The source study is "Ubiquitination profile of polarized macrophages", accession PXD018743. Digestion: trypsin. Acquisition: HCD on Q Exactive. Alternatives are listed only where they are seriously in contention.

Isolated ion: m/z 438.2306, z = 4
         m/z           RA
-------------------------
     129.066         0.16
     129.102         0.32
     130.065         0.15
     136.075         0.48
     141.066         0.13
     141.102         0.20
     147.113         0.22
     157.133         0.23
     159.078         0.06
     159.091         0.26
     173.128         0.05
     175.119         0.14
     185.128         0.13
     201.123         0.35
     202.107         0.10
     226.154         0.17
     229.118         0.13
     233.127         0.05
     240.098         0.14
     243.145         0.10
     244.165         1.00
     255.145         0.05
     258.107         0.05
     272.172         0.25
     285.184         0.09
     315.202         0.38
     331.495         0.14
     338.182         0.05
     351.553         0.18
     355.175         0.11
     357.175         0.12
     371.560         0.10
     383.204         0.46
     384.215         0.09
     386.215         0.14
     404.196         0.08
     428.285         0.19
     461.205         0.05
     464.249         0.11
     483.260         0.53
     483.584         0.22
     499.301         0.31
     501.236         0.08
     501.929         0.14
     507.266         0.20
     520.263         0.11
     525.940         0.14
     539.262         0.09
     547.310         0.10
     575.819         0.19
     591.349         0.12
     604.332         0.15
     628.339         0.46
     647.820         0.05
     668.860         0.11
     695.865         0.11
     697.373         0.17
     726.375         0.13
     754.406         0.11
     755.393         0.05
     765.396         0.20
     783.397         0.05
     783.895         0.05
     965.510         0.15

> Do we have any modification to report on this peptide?
Yes. On the peptide: a diglycine remnant of ubiquitin on K5.

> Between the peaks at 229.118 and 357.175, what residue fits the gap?
Spacing 128.057 -> glutamine (Q), residue mass 128.059.

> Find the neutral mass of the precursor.
1748.893 Da, which is the difference m/z − 1.00728 multiplied by 4.

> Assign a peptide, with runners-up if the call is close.
VEQWK[GG]SLHELNPR (prob. 99%)

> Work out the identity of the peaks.
159.091 (W immonium) | 175.119 (y1) | 201.123 (a2) | 229.118 (b2) | 255.145 (y2-NH3) | 272.172 (y2) | 338.182 (internal SLH) | 357.175 (b3) | 383.204 (y6++) | 386.215 (y3) | 483.260 (y8++) | 499.301 (y4) | 525.940 (b12+++) | 604.332 (y9++) | 628.339 (y5) | 697.373 (y10++) | 765.396 (y6) | 965.510 (y8)

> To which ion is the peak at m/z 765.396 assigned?
m/z 765.396 is due to y6, that is, the last 6 residues (HELNPR), charge 1+.

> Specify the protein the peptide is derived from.
Queuosine 5'-phosphate N-glycosylase/hydrolase (QNG1, G3X8U3), residues 44 to 56.

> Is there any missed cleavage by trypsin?
None present.

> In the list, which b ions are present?
b2, b3 and b12.